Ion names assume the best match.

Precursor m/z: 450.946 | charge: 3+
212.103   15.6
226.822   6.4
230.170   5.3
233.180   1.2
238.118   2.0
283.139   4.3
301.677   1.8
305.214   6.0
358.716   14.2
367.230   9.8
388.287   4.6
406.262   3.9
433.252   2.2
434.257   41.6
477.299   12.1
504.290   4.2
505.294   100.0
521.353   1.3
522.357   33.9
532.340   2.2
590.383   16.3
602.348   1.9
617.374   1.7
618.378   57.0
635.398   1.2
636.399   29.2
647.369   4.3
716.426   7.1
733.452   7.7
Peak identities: 212.103 internal-PN; 283.139 internal-PNA; 305.214 cleaved tag; 358.716 y4-17^2; 367.230 y4^2; 406.262 a1; 434.257 b1; 477.299 a2; 505.294 b2; 522.357 y2; 590.383 a3; 618.378 b3; 636.399 y3; 716.426 y4-17; 733.452 y4
Putative peptide: [TMTpro]-EALPNAK[TMTpro] - very strong, 99%
Formula: C48[13C]14H105N11[15N]4O17; Calculated mass: 1349.8164 Da; Intensity explained: 90%; Bond coverage: 5 of 6; Source protein: Large ribosomal subunit protein uL14 (rplN, Q6MJ24); Location: 45-51; Protein's organism: Bdellovibrio bacteriovorus; Neutral mass: 1349.816 Da; Order taken from the database: A6-K7

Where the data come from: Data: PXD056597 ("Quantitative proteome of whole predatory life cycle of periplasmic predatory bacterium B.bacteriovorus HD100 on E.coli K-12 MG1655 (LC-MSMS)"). In terms of species, the sample is from Bdellovibrio bacteriovorus HD100. Sample details: strain: HD100 and K-12 MG1655; material: cell pellet; genotype: wild type; medium: Ca/HEPES buffer. Cleaved with trypsin. The data come from Orbitrap Fusion Lumos.